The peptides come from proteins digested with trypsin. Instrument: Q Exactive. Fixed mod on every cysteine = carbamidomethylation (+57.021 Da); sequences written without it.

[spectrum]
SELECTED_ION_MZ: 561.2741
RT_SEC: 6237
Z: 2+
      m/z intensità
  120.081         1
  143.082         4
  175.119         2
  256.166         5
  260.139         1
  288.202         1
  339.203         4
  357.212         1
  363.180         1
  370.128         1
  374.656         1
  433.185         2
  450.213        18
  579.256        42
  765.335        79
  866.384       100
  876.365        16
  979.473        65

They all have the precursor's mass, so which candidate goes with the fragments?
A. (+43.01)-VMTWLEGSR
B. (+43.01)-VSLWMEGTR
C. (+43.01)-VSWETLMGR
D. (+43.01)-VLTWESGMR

(D)
Number of matched b and y ions: 3 for A, 3 for B, 4 for C and 10 for D.

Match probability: 0.85
Annotation:
ion	m/z
y1	175.119
y3	363.180
y4	450.213
y5	579.256
y6	765.335
y7	866.384
y8	979.473
b1	143.082
b2	256.166
b3	357.212
y4-NH3	433.185
y6-NH3^2	374.656
b3-H2O	339.203